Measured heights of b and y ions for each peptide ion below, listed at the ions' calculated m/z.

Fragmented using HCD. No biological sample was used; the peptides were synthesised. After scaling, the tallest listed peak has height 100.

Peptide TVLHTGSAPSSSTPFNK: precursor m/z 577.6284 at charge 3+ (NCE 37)
147.113[9.00] = y1
201.123[17.00] = b2
253.142[6.00] = y4++
261.156[39.99] = y2
303.666[1.00] = y5++
314.207[2.00] = b3
348.687[1.00] = b7++
384.206[2.00] = b8++
408.224[10.00] = y3
432.732[2.00] = b9++
451.266[22.00] = b4
482.740[11.00] = y9++
505.277[100.00] = y4
552.314[14.00] = b5
606.325[17.00] = y5
609.336[7.00] = b6
693.357[15.00] = y6
696.367[23.00] = b7
709.339[2.00] = y14++
767.405[42.99] = b8
780.389[26.00] = y7
867.421[37.99] = y8
951.489[2.00] = b10
964.473[8.00] = y9
1038.521[2.00] = b11

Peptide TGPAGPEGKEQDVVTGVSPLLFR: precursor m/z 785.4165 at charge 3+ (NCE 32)
159.076[5.00] = b2
175.119[10.00] = y1
256.129[16.00] = b3
322.187[5.00] = y2
323.208[6.00] = y5++
327.166[17.00] = b4
366.724[3.00] = y6++
384.188[12.00] = b5
435.271[4.00] = y3
526.754[4.00] = b11++
548.355[3.00] = y4
584.267[48.00] = b12++
610.283[5.00] = b7
633.802[15.00] = b13++
645.408[37.01] = y5
683.336[6.00] = b14++
732.440[56.98] = y6
733.860[1.00] = b15++
795.400[3.00] = b9
831.509[20.00] = y7
855.421[2.00] = b18++
872.983[1.00] = y16++
888.530[72.02] = y8
924.442[5.00] = b10
986.031[6.00] = y18++
989.578[100.00] = y9
1014.542[7.00] = y19++
1052.501[3.00] = b11
1088.646[34.01] = y10
1167.528[13.00] = b12
1187.715[4.00] = y11
1266.596[9.00] = b13
1302.742[3.00] = y12
1365.664[5.00] = b14

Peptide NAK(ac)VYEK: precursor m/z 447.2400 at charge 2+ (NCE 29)
147.113[72.02] = y1
186.087[23.00] = b2
228.134[8.00] = b4++
276.155[26.00] = y2
354.700[8.00] = y5++
356.193[38.99] = b3
390.219[14.00] = y6++
439.219[64.01] = y3
455.261[8.00] = b4
538.287[91.99] = y4
708.393[100.00] = y5
779.430[31.01] = y6

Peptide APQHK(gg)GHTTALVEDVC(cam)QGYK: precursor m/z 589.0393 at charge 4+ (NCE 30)
147.113[13.00] = y1
169.097[7.00] = b2
310.176[5.00] = y2
328.147[3.00] = y5++
367.198[14.00] = y3
377.681[6.00] = y6++
434.215[3.00] = b4
486.244[2.00] = b8++
495.256[12.00] = y4
536.768[7.00] = b9++
572.286[39.99] = b10++
628.828[100.00] = b11++
655.287[54.00] = y5
678.363[45.00] = b12++
742.884[32.01] = b13++
754.355[15.00] = y6
800.397[46.00] = b14++
849.932[5.00] = b15++
869.382[28.00] = y7
998.425[16.00] = y8

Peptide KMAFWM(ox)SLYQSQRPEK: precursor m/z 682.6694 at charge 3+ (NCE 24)
373.208[16.66] = y3
518.265[33.33] = y8++
744.400[50.00] = y6
837.400[16.66] = b13++
872.458[50.00] = y7
885.926[50.00] = b14++
893.933[33.33] = y14++
898.395[16.66] = b7
959.453[100.00] = y15++
1011.479[33.33] = b8
1035.522[33.33] = y8

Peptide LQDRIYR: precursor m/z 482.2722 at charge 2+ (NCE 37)
175.119[99.02] = y1
242.150[20.00] = b2
257.143[3.00] = b4++
304.187[100.00] = y4++
338.182[29.00] = y2
357.177[3.00] = b3
361.701[14.00] = y5++
425.730[14.00] = y6++
451.266[34.01] = y3
513.278[33.01] = b4
607.367[3.00] = y4
626.362[15.00] = b5
722.394[4.00] = y5
789.425[22.00] = b6

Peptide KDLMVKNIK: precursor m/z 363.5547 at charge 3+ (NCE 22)
147.113[3.00] = y1
251.671[1.00] = y4++
301.205[1.00] = y5++
357.213[3.00] = b3
358.212[100.00] = b6++
366.725[3.00] = y6++
374.240[5.00] = y3
423.267[5.00] = y7++
471.776[2.00] = b8++
480.781[23.00] = y8++
488.254[3.00] = b4
502.335[7.00] = y4
587.322[1.00] = b5
601.403[4.00] = y5
732.444[2.00] = y6

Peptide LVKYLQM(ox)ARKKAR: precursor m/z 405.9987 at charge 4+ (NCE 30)
175.119[5.00] = y1
213.160[4.00] = b2
365.246[7.00] = y6++
438.763[15.00] = y7++
470.278[60.01] = y11+++
502.346[3.00] = y4
502.793[17.00] = y8++
503.301[34.01] = y12+++
504.318[6.00] = b4
559.335[37.01] = y9++
640.866[100.00] = y10++
704.914[9.00] = y11++

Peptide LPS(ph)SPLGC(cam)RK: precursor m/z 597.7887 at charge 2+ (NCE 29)
147.113[28.00] = y1
211.144[34.01] = b2
365.705[33.01] = y6++
378.142[22.00] = b3
409.221[45.00] = y7++
463.245[8.00] = y3
520.266[38.99] = y4
524.736[7.00] = b9++
541.247[31.01] = y9++
633.350[23.00] = y5
675.311[9.00] = b6
730.403[93.02] = y6
817.435[100.00] = y7
984.433[34.01] = y8